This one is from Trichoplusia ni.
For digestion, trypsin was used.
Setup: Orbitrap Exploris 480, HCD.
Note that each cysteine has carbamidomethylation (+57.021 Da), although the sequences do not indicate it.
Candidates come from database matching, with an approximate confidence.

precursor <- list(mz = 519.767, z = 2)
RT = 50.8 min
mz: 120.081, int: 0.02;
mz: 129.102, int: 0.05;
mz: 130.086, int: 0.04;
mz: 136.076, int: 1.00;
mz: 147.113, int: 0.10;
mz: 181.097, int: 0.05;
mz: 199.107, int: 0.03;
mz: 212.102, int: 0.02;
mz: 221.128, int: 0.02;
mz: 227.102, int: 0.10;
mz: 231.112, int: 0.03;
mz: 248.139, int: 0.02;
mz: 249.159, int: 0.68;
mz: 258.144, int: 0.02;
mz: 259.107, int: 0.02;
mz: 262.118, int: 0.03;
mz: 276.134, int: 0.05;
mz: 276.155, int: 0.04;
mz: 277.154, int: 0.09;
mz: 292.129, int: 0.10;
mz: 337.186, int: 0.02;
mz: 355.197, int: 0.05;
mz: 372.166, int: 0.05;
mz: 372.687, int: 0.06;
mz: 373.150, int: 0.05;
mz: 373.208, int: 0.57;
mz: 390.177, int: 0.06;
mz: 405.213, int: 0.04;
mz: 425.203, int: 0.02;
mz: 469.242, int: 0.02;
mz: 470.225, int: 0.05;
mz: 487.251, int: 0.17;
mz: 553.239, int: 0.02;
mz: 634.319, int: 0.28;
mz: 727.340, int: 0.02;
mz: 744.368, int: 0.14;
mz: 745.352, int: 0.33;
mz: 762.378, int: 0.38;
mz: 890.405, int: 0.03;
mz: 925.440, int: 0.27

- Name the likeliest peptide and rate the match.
  LYQFNPEK
Estimated probability: 99%
Close rivals: -

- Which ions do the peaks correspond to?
  immonium F 120.081
y1-H2O+ 129.102
y1-NH3+ 130.086
immonium Y 136.076
y1+ 147.113
internal PE-CO 199.107
internal NP 212.102
internal PE 227.102
internal QF-CO 248.139
a2+ 249.159
y2-H2O+ 258.144
internal FN 262.118
internal QF 276.134
y2+ 276.155
b2+ 277.154
internal YQ 292.129
y3-H2O+ 355.197
y6-H2O++ 372.687
y3+ 373.208
internal QFN 390.177
b3+ 405.213
y4-H2O+ 469.242
y4-NH3+ 470.225
y4+ 487.251
internal YQFN 553.239
y5+ 634.319
y6-H2O+ 744.368
y6-NH3+ 745.352
y6+ 762.378
y7+ 925.440

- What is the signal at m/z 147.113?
  mz=147.113; ion=y1+; description=the last residue (K), charge 1+

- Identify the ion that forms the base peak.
  The m/z 136.076 peak is immonium Y, meaning the immonium ion of tyrosine.

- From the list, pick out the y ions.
  y1, y2, y3, y4, y5, y6 and y7.